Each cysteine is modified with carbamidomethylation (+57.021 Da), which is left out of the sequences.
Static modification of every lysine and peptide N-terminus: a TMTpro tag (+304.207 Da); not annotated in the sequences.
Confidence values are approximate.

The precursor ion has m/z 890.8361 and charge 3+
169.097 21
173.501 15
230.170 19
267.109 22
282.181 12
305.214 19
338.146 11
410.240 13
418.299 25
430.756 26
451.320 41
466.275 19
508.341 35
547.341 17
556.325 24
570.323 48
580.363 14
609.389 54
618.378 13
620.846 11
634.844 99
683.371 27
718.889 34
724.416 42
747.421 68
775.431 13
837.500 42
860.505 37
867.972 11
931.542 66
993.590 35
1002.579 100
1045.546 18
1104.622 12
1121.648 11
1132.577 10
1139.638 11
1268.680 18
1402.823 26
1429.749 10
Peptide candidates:
1) LEAELAAHEPAIQGVLDTGK (prob. 99%)
Modifications: only the fixed ones; Chemical formula: C106[13C]14H198N26[15N]4O37; Mass error: -0.8 ppm; Bond coverage: 19 of 19; Observed mass: 2669.486 Da
Ion assignments:
int. PA: 169.097
int. HE: 267.109
int. PAI: 282.181
whole tag: 305.214
int. AHE: 338.146
int. PAIQ: 410.240
b1: 418.299
y1: 451.320
y2: 508.341
b2: 547.341
b8^2+: 570.323
y3: 609.389
b3: 618.378
b9^2+: 634.844
b10^2+: 683.371
b11^2+: 718.889
y4: 724.416
b4: 747.421
b12^2+: 775.431
y5: 837.500
b5: 860.505
b14^2+: 867.972
b6: 931.542
y7: 993.590
b7: 1002.579
y8-NH3: 1104.622
y8: 1121.648
b8: 1139.638
b9: 1268.680
y11: 1402.823

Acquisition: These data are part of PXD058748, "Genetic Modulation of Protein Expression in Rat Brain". The origin of the sample is Rattus norvegicus. Sample conditions: material: whole brain. The peptides come from proteins digested with trypsin. Data were collected with HCD fragmentation on Orbitrap Fusion.